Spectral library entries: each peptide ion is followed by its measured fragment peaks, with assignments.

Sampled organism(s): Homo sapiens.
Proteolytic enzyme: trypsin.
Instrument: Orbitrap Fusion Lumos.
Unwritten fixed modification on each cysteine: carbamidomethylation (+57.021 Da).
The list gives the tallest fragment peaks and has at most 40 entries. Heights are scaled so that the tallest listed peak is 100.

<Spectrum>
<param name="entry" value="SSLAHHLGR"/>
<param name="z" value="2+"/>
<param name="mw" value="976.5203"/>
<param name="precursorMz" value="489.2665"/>
<mass_to_charge>110.071 120.080 129.102 136.075 147.076 173.128 175.071 175.118 199.180 209.103 215.139 230.113 232.140 243.134 248.160 270.144 288.155 310.175 345.224 345.693 367.713 402.235 445.752 465.258 468.256 480.262 482.283 496.251 549.313 550.334 619.342 633.313 637.366 690.379 734.417 749.428 752.392 778.402 803.456 865.461</mass_to_charge>
<RelativeIntensity>33.3 8.6 8.0 7.8 10.9 24.2 15.4 22.1 18.1 9.0 24.0 8.1 26.0 11.8 13.3 44.2 17.2 60.0 36.0 31.0 26.8 23.2 20.1 8.8 14.9 15.0 100.0 15.1 12.1 12.3 86.5 11.4 20.1 66.4 55.8 30.9 36.7 15.9 17.3 11.1</RelativeIntensity>
<ion>"Imm-H" "" "" "" "a(2)" "" "b(2)" "y(1)" "" "int AH" "" "" "y(2)" "" "" "b(3)-H2O" "b(3)" "y(5)(2+)" "y(3)" "y(6)(2+)" "" "y(7)(2+)" "y(8)(2+)" "y(4)-NH3" "a(5)" "prec-H2O(2+)" "y(4)" "b(5)" "" "" "y(5)" "b(6)" "" "y(6)" "" "" "" "" "y(7)" ""</ion>
</Spectrum>
Match probability: 99%

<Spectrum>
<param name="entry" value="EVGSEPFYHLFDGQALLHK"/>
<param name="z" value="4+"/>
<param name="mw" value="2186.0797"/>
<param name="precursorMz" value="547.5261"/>
<mass_to_charge>183.112 185.165 199.071 201.123 211.107 213.160 217.132 229.118 245.128 251.151 256.092 260.196 284.171 288.154 301.133 337.150 355.161 361.243 389.256 397.255 448.195 510.342 545.245 562.632 581.376 586.348 599.973 616.333 639.850 658.334 721.380 789.469 821.375 834.937 843.442 881.478 908.506 1028.546 1141.646 1403.727</mass_to_charge>
<RelativeIntensity>100.0 15.3 22.8 80.6 30.4 16.1 15.2 16.1 12.7 15.9 30.0 12.5 28.3 13.9 10.1 19.1 16.9 27.0 16.2 26.0 12.7 13.8 14.2 50.6 24.1 13.9 16.4 16.9 14.9 17.3 23.0 12.0 11.5 11.9 60.0 27.4 10.4 36.9 13.7 12.2</RelativeIntensity>
<ion>"" "" "" "a(2)" "b(2)-H2O" "" "int PF-CO" "b(2)" "int PF" "int HL" "" "" "y(2)" "" "" "" "b(4)-H2O" "" "" "y(3)" "int FYH" "y(4)" "" "y(14)(3+)" "y(5)" "" "" "" "y(11)(2+)" "int PFYHL" "y(12)(2+)" "" "" "y(14)-NH3(2+)" "y(14)(2+)" "y(8)" "" "y(9)" "y(10)" ""</ion>
</Spectrum>
Match probability: 99%